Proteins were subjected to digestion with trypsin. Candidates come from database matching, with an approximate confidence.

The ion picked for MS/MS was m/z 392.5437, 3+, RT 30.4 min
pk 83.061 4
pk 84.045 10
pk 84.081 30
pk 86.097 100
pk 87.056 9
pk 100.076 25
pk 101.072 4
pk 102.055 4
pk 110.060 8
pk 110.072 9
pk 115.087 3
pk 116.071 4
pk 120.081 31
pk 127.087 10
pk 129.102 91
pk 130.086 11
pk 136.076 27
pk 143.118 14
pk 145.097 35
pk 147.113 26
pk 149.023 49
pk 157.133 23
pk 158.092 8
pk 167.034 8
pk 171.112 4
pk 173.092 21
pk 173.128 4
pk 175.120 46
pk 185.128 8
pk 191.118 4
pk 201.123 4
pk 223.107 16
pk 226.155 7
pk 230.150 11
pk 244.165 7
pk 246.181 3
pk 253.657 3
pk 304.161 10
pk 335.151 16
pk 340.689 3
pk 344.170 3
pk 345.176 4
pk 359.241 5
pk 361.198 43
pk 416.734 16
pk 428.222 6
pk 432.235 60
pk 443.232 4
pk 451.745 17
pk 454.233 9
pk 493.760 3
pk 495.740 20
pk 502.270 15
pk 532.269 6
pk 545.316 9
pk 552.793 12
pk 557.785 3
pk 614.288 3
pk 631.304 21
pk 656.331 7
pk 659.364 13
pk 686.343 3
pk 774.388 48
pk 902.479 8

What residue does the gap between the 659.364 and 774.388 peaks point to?
A gap of 115.024 fits aspartate (D), residue mass 115.027.

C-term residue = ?
Arginine [R].

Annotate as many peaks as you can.
84.081	immonium K-NH3
86.097	immonium L/I
87.056	immonium N
145.097	a2
157.133	internal LA-CO
158.092	y1-NH3
173.092	b2
175.120	y1
185.128	internal LA
230.150	internal TK
344.170	y2-NH3
345.176	internal TKD
361.198	y2
432.235	y3
443.232	y7-NH3++
451.745	y7++
493.760	y8-NH3++
502.270	y8++
545.316	y4
552.793	y9++
631.304	b6
659.364	y5
774.388	y6
902.479	y7

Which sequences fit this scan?
ATTKDNLAWR - 99%

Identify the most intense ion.
The ion immonium L/I gives the peak at m/z 86.097; it corresponds to the immonium ion of leucine or isoleucine.

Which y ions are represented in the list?
y1, y2, y3, y4, y5, y6, y7, y8 and y9.

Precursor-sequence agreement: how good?
m/z (calc) = 392.5438; error = -0.2 ppm.

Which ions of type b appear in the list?
b2 and b6.